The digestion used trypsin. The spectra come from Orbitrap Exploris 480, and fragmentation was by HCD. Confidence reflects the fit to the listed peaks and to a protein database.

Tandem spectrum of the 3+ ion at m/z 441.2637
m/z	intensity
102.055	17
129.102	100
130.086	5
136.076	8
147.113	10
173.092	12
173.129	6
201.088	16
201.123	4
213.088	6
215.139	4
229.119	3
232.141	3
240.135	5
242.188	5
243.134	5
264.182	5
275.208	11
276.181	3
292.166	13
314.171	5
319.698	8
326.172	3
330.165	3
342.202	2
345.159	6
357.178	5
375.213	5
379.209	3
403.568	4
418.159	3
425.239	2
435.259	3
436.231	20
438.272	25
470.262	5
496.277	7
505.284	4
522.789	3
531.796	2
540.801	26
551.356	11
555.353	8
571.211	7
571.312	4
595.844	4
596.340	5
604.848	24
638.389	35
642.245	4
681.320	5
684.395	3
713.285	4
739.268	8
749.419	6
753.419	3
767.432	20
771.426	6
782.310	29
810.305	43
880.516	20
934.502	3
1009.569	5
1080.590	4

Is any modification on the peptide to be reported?
No, there is none to report.

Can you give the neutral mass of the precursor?
The expression (m/z − 1.00728) × 3 evaluates to 1320.769 Da.

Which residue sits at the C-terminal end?
It is lysine (K).

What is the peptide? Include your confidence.
LKAELESLYKK
Posterior probability: 0.99

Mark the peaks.
102.055 Imm-E, 129.102 y1-H2O, 130.086 y1-NH3, 136.076 Imm-Y, 147.113 y1, 173.092 internal AE-CO, 173.129 internal SL-CO, 201.088 internal AE, 201.123 internal SL, 215.139 internal EL-CO, 242.188 b2, 243.134 internal EL, 275.208 y2, 276.181 y4^2+, 292.166 internal YK, 314.171 internal AEL, 319.698 y5^2+, 330.165 internal LES, 375.213 y6-H2O^2+, 403.568 y10^3+, 425.239 b4-NH3, 435.259 parent-H2O^3+, 438.272 y3, 496.277 y8-H2O^2+, 505.284 y8^2+, 531.796 y9-H2O^2+, 540.801 y9^2+, 551.356 y4, 555.353 b5, 595.844 y10-H2O^2+, 596.340 y10-NH3^2+, 604.848 y10^2+, 638.389 y5, 684.395 b6, 749.419 y6-H2O, 753.419 b7-H2O, 767.432 y6, 771.426 b7, 880.516 y7, 1080.590 y9